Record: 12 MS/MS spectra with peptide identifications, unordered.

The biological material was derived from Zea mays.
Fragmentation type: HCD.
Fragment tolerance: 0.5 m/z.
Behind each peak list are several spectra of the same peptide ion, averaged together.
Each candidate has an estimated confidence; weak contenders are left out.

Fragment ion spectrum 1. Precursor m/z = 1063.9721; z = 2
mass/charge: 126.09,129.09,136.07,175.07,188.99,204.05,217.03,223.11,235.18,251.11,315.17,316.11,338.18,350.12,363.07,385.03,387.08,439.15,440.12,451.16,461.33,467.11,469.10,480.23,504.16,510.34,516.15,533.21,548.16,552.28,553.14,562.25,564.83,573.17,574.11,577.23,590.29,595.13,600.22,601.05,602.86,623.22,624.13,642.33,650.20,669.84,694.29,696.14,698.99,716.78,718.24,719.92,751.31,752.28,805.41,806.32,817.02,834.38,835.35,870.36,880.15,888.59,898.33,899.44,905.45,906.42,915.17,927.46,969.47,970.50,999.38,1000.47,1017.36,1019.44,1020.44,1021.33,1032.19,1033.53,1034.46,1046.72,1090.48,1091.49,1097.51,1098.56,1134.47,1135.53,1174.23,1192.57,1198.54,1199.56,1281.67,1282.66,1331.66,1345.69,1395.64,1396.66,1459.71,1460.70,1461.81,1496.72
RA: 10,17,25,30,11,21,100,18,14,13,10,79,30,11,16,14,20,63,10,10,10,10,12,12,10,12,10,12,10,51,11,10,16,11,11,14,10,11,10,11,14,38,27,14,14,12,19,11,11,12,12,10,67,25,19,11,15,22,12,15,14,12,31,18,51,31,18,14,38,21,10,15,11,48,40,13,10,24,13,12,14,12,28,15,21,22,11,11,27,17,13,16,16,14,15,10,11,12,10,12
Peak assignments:
| m/z | ion |
|---|---|
| 136.07 | imm Y |
| 175.07 | y1 |
| 188.99 | a2 |
| 217.03 | b2 |
| 316.11 | b3 |
| 338.18 | y2 |
| 439.15 | y3 |
| 440.12 | y3 isotope |
| 451.16 | a4 |
| 548.16 | b5-H2O |
| 552.28 | y4 |
| 553.14 | y4 isotope |
| 623.22 | y5 |
| 694.29 | y6 |
| 751.31 | y7 |
| 752.28 | y7 isotope |
| 898.33 | y8 |
| 899.44 | y8 isotope |
| 969.47 | y9 |
| 970.50 | y9 isotope |
| 1097.51 | y10 |
| 1098.56 | y10 isotope |
| 1198.54 | y11 |
| 1199.56 | y11 isotope |
| 1345.69 | y12 |
| 1460.70 | y13 |
| 1461.81 | y13 isotope |
Peptide call: SEVYSTN(+0.98)M(+15.99)TQAM(+15.99)GAALTYR
How sure: 0.90
Close rivals: SEVYSTNM(+15.99)TQ(+0.98)AM(+15.99)GAALTYR (0.10)
Too few site-determining ions to place the modification firmly.
Calculated mass: 2125.9296 Da

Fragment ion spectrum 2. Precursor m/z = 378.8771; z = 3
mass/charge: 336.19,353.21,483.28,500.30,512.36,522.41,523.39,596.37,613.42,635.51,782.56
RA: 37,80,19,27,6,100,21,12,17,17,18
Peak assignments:
| m/z | ion |
|---|---|
| 336.19 | b3-NH3 |
| 353.21 | b3 |
| 483.28 | b4-NH3 |
| 500.30 | b4 |
| 522.41 | y4 |
| 523.39 | y4 isotope |
| 596.37 | b5-NH3 |
| 613.42 | b5 |
| 635.51 | y5 |
| 782.56 | y6 |
Peptide call: TNHFLPIHR
How sure: 0.90
Calculated mass: 1133.6094 Da
From protein: ATP synthase subunit beta, mitochondrial (ATPB, P19023)
Species: Zea mays

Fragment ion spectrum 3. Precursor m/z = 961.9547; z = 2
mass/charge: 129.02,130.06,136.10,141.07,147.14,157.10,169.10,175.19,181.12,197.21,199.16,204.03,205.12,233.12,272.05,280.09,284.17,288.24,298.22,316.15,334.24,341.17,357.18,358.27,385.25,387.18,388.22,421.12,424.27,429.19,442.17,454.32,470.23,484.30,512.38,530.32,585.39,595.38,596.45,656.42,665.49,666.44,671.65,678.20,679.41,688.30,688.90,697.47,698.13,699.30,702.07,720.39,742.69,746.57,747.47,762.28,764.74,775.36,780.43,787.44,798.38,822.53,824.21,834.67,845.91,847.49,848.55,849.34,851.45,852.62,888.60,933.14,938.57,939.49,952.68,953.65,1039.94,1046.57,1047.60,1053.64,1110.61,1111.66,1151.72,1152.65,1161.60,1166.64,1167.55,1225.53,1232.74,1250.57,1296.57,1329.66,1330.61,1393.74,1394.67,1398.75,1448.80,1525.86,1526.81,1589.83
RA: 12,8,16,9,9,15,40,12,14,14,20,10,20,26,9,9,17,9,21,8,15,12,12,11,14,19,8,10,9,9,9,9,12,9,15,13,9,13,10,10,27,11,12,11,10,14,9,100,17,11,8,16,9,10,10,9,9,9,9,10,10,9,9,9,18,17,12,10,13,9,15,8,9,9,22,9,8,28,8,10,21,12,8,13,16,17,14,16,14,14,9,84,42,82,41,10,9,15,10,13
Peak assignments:
| m/z | ion |
|---|---|
| 157.10 | y1-H2O |
| 175.19 | y1 |
| 205.12 | a2 |
| 233.12 | b2 |
| 316.15 | b3-H2O |
| 334.24 | b3 |
| 421.12 | y3 |
| 512.38 | b5-H2O |
| 530.32 | b5 |
| 697.47 | y13(2+) |
| 720.39 | y6 |
| 845.91 | y16(2+) |
| 851.45 | y7 |
| 852.62 | y7 isotope |
| 1053.64 | y9 |
| 1110.61 | y10 |
| 1111.66 | y10 isotope |
| 1225.53 | y11 |
| 1296.57 | y12 |
| 1393.74 | y13 |
| 1394.67 | y13 isotope |
| 1589.83 | y15 |
Peptide call: TMTPVPADGTTMGEIVM(+15.99)R
How sure: 0.95
Calculated mass: 1921.8948 Da

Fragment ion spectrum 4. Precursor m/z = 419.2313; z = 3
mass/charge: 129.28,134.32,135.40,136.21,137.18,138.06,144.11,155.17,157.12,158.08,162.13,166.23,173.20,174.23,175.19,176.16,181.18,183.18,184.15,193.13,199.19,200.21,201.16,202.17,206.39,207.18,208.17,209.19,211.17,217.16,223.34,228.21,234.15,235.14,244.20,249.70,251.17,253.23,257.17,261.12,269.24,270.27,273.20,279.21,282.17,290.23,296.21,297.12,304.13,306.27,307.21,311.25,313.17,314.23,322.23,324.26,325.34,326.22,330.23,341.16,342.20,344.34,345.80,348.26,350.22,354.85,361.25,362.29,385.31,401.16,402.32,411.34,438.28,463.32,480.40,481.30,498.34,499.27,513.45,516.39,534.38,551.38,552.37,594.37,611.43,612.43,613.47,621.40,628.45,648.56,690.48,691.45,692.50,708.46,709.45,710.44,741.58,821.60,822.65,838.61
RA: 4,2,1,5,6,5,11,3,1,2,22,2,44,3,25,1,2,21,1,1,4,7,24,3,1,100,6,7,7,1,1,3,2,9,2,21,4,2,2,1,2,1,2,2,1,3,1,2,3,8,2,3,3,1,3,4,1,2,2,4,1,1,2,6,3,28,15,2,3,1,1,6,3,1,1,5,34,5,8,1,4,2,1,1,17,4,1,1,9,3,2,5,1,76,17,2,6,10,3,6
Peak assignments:
| m/z | ion |
|---|---|
| 175.19 | y1 |
| 207.18 | a2 |
| 235.14 | b2 |
| 249.70 | y4(2+) |
| 290.23 | y2 |
| 322.23 | b3 |
| 354.85 | y6(2+) |
| 361.25 | y3 |
| 362.29 | y3 isotope |
| 411.34 | y7(2+) |
| 481.30 | y4-NH3 |
| 498.34 | y4 |
| 499.27 | y4 isotope |
| 611.43 | y5 |
| 612.43 | y5 isotope |
| 708.46 | y6 |
| 709.45 | y6 isotope |
| 821.60 | y7 |
| 822.65 | y7 isotope |
Peptide call: SFSLLPLHADR
How sure: 0.99
Calculated mass: 1254.6721 Da

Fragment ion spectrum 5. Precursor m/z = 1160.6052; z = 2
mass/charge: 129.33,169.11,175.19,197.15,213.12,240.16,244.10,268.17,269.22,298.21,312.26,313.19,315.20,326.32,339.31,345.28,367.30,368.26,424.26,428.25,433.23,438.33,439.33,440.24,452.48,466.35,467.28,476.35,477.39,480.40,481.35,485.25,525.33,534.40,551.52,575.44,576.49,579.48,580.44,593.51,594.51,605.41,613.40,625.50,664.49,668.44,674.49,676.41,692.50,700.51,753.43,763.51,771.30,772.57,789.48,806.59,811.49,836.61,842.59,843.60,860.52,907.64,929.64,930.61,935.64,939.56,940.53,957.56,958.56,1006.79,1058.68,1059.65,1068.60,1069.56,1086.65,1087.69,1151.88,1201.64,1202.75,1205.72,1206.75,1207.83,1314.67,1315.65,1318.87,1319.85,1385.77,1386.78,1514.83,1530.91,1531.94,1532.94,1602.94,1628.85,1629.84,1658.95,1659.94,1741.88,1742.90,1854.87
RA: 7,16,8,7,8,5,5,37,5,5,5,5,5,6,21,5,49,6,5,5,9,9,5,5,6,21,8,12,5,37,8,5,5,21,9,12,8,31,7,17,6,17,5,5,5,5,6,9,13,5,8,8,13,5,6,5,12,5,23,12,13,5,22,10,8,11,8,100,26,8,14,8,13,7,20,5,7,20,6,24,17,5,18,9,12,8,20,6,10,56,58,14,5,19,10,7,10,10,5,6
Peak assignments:
| m/z | ion |
|---|---|
| 169.11 | a2 |
| 197.15 | b2 |
| 240.16 | a3 |
| 268.17 | b3 |
| 339.31 | a4 |
| 367.30 | b4 |
| 368.26 | b4 isotope |
| 433.23 | y4 |
| 438.33 | a5 |
| 466.35 | b5 |
| 467.28 | b5 isotope |
| 534.40 | y5 |
| 551.52 | a6 |
| 579.48 | b6 |
| 580.44 | b6 isotope |
| 605.41 | y6 |
| 664.49 | a7 |
| 674.49 | b7-H2O |
| 676.41 | y7 |
| 692.50 | b7 |
| 763.51 | y8 |
| 789.48 | b8-NH3 |
| 806.59 | b8 |
| 842.59 | y9-H2O |
| 843.60 | y9-H2O isotope |
| 860.52 | y9 |
| 907.64 | a9 |
| 935.64 | b9 |
| 939.56 | y10-H2O |
| 957.56 | y10 |
| 958.56 | y10 isotope |
| 1006.79 | b10 |
| 1068.60 | y11-H2O |
| 1086.65 | y11 |
| 1087.69 | y11 isotope |
| 1151.88 | precursor-H2O(2+) |
| 1201.64 | y12 |
| 1202.75 | y12 isotope |
| 1314.67 | y13 |
| 1315.65 | y13 isotope |
| 1385.77 | y14 |
| 1386.78 | y14 isotope |
| 1514.83 | y15 |
| 1628.85 | y16 |
| 1629.84 | y16 isotope |
| 1741.88 | y17 |
| 1742.90 | y17 isotope |
| 1854.87 | y18 |
Peptide call: VPAVVLINEALDEPPSAATGNDK
How sure: 0.99
Calculated mass: 2319.1958 Da

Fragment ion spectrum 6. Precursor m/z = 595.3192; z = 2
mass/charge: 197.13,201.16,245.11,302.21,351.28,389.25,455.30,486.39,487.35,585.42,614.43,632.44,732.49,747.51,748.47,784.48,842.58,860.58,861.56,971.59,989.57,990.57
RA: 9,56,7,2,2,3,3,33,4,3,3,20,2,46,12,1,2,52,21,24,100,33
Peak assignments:
| m/z | ion |
|---|---|
| 201.16 | b2 |
| 302.21 | a3 |
| 486.39 | y4-NH3 or y8-H2O(2+) |
| 614.43 | y5-H2O |
| 632.44 | y5 |
| 747.51 | y6 |
| 748.47 | y6 isotope |
| 784.48 | b7-H2O |
| 842.58 | y7-H2O |
| 860.58 | y7 |
| 861.56 | y7 isotope |
| 971.59 | y8-H2O |
| 989.57 | y8 |
| 990.57 | y8 isotope |
Peptide call: SIEIDEDIKK
How sure: 0.90
Calculated mass: 1188.6238 Da

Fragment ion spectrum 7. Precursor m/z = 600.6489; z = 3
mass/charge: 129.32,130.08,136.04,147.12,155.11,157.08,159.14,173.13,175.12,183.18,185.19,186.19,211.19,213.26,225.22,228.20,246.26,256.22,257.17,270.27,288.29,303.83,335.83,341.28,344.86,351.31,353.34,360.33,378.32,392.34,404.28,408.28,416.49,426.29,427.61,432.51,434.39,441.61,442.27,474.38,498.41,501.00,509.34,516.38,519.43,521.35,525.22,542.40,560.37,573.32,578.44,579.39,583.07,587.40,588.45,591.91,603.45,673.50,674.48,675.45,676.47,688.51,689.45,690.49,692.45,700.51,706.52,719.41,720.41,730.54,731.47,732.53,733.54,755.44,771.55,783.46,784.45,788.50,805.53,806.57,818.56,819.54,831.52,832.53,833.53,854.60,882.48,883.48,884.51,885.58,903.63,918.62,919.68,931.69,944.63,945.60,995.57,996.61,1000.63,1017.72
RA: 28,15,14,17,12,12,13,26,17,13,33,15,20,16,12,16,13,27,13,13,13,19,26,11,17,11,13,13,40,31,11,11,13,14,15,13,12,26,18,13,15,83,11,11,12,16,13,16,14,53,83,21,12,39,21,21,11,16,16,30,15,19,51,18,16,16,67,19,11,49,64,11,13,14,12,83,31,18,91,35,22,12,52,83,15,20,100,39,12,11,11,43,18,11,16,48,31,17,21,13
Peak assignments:
| m/z | ion |
|---|---|
| 147.12 | y1 |
| 185.19 | b4(2+) |
| 225.22 | b2 |
| 246.26 | y2 |
| 335.83 | b7(2+) |
| 341.28 | a4 |
| 392.34 | b8(2+) |
| 434.39 | y4 |
| 498.41 | b10(2+) |
| 509.34 | y10(2+) |
| 521.35 | y5 |
| 560.37 | y6-H2O |
| 573.32 | b6 |
| 578.44 | y6 |
| 579.39 | y6 isotope |
| 706.52 | y7 |
| 783.46 | b8 |
| 784.45 | b8 isotope |
| 788.50 | y16(2+) or y8-NH3 |
| 805.53 | y8 |
| 806.57 | y8 isotope |
| 882.48 | b9 |
| 883.48 | b9 isotope |
| 918.62 | y9 |
| 919.68 | y9 isotope |
| 995.57 | b10 |
| 996.61 | b10 isotope |
| 1017.72 | y10 |
Peptide call: SHGSM(+15.99)GPIVIVQGSSTVK
How sure: 0.99
Calculated mass: 1798.9247 Da

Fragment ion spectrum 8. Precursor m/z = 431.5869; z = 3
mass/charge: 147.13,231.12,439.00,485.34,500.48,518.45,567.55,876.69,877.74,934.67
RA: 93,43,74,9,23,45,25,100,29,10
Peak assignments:
| m/z | ion |
|---|---|
| 147.13 | y1 |
| 439.00 | y7(2+) |
| 876.69 | y7 |
| 877.74 | y7 isotope |
| 934.67 | b8 |
Peptide call: SDDVYLKLLVK
How sure: 0.90
Calculated mass: 1291.7388 Da

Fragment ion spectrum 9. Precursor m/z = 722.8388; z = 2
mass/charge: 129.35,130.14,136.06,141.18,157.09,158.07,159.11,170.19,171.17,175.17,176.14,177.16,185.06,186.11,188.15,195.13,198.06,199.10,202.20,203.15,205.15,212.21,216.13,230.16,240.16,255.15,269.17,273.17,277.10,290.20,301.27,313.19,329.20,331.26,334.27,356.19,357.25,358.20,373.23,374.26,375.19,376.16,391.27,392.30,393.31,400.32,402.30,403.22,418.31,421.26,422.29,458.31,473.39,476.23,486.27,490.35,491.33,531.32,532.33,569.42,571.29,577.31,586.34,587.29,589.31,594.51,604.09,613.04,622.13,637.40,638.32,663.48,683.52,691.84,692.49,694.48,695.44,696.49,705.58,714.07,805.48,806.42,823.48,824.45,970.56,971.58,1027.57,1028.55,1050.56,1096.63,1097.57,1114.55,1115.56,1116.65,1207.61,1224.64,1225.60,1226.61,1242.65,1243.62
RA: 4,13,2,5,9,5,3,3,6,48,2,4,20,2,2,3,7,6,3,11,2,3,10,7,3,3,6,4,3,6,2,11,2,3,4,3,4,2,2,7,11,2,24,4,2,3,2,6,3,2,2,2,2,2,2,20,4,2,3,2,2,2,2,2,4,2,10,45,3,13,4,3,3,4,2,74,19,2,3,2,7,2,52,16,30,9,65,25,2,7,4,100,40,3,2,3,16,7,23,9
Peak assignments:
| m/z | ion |
|---|---|
| 157.09 | y1-H2O |
| 175.17 | y1 or a2 |
| 185.06 | b2-H2O |
| 203.15 | b2 |
| 273.17 | y2-NH3 |
| 290.20 | y2 |
| 313.19 | b3-H2O |
| 331.26 | b3 |
| 373.23 | y3-H2O |
| 374.26 | y3-NH3 |
| 391.27 | y3 |
| 392.30 | y3 isotope |
| 400.32 | b4-H2O |
| 418.31 | b4 |
| 458.31 | b5-NH3 |
| 473.39 | y4-NH3 |
| 490.35 | y4 |
| 491.33 | y4 isotope |
| 613.04 | y11-H2O(2+) |
| 637.40 | y5 |
| 638.32 | y5 isotope |
| 694.48 | y6 |
| 695.44 | y6 isotope |
| 805.48 | y7-H2O |
| 823.48 | y7 |
| 824.45 | y7 isotope |
| 970.56 | y8 |
| 971.58 | y8 isotope |
| 1027.57 | y9 |
| 1028.55 | y9 isotope |
| 1096.63 | y10-H2O |
| 1114.55 | y10 |
| 1115.56 | y10 isotope |
| 1224.64 | y11-H2O |
| 1225.60 | y11-NH3 |
| 1226.61 | y11-NH3 isotope |
| 1242.65 | y11 |
| 1243.62 | y11 isotope |
Peptide call: TTQSGFEGFVTDR
How sure: 0.99
Calculated mass: 1443.6630 Da

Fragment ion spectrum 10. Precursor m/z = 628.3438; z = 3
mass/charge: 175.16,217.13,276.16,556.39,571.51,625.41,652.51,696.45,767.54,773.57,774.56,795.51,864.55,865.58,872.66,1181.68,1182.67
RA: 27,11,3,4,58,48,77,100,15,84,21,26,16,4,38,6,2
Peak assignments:
| m/z | ion |
|---|---|
| 175.16 | y1 |
| 571.51 | y5 |
| 625.41 | b7 |
| 696.45 | b8 |
| 767.54 | a9 |
| 773.57 | y7 |
| 774.56 | y7 isotope |
| 795.51 | b9 |
| 872.66 | y8 |
| 1181.68 | b13 |
| 1182.67 | b13 isotope |
Peptide call: RGGADPAAVSEVAMGLLLR
How sure: 0.90
Calculated mass: 1882.0095 Da

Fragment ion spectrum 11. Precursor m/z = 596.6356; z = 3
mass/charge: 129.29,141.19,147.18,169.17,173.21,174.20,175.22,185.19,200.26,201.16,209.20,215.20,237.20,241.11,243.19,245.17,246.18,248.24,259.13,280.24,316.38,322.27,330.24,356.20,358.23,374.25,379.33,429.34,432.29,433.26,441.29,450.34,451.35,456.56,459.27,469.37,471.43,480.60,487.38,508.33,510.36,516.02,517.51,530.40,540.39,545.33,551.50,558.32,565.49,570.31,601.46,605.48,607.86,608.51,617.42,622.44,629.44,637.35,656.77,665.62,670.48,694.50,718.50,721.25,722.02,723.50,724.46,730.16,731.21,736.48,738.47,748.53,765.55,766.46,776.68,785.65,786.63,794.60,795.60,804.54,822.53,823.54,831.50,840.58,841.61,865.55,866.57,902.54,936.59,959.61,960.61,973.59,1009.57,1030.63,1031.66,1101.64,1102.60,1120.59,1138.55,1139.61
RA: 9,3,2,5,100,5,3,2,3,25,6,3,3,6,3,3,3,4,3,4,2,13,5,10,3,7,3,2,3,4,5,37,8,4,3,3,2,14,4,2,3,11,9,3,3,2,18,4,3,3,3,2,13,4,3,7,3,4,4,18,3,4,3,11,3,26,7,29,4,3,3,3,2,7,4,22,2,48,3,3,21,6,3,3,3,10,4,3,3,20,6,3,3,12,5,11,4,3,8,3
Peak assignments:
| m/z | ion |
|---|---|
| 147.18 | y1 |
| 173.21 | a2 |
| 201.16 | b2 |
| 330.24 | b3 |
| 441.29 | b4-H2O |
| 450.34 | y3 |
| 451.35 | y3 isotope |
| 459.27 | b4 |
| 480.60 | y8(2+) |
| 516.02 | y9(2+) |
| 551.50 | y10(2+) |
| 607.86 | y11(2+) |
| 622.44 | y5 |
| 665.62 | y12(2+) |
| 723.50 | y6 |
| 724.46 | y6 isotope |
| 730.16 | y13(2+) |
| 785.65 | y14-H2O(2+) |
| 794.60 | y14(2+) |
| 804.54 | y7-H2O |
| 822.53 | y7 |
| 823.54 | y7 isotope |
| 959.61 | y8 |
| 960.61 | y8 isotope |
| 1030.63 | y9 |
| 1031.66 | y9 isotope |
| 1101.64 | y10 |
| 1102.60 | y10 isotope |
Peptide call: SLEEDIAAHVTGDFRK
How sure: 0.99
Calculated mass: 1786.8850 Da

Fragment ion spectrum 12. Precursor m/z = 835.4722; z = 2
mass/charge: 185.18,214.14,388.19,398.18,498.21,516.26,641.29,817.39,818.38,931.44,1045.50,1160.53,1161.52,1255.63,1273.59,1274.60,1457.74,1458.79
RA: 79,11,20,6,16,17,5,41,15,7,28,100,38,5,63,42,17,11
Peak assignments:
| m/z | ion |
|---|---|
| 185.18 | a2 |
| 388.19 | y4 |
| 498.21 | y5-H2O |
| 516.26 | y5 |
| 817.39 | y8 |
| 818.38 | y8 isotope |
| 1045.50 | y10 |
| 1160.53 | y11 |
| 1161.52 | y11 isotope |
| 1255.63 | y12-H2O |
| 1273.59 | y12 |
| 1274.60 | y12 isotope |
| 1457.74 | y14 |
| 1458.79 | y14 isotope |
Peptide call: VLAILDDLTAEQLGAK
How sure: 0.90
Calculated mass: 1668.9298 Da